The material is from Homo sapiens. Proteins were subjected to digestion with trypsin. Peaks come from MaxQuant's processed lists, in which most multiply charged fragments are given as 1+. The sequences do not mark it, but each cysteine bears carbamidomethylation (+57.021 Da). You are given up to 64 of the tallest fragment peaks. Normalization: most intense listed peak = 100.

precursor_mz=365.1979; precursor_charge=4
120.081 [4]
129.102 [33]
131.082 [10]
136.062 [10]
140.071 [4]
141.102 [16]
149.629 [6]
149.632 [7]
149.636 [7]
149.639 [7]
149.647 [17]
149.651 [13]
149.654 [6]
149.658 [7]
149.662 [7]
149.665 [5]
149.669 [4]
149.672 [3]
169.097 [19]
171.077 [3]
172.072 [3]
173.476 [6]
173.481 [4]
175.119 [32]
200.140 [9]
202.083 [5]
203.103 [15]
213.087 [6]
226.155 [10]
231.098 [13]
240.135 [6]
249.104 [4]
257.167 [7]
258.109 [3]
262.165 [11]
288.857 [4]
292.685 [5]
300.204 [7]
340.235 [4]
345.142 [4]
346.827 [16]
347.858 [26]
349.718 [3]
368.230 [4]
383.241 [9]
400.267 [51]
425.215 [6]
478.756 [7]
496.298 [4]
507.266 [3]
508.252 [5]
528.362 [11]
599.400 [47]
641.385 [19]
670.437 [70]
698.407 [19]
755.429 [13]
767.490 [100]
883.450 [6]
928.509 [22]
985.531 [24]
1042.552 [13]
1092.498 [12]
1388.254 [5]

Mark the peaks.
175.12 = y1 +R | 400.27 = y3 +PK | 528.36 = y4 +K | 599.40 = y5 +A | 300.20 = y5^2 | 670.44 = y6 +A | 767.49 = y7 +P | 231.10 = b2 +TE | 345.14 = b3 +N | 383.24 = y3-17 | 213.09 = b2-18 | 203.10 = a2 | 141.10 = int AP-28 | 169.10 = int AP | 200.14 = int AK | 202.08 = int NS | 226.16 = int KP | 240.14 = int APA | 368.23 = int PAAK

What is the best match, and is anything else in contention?
TENSTSAPAAKPKR
Estimated confidence: almost certain, 99%
Close rivals: n/a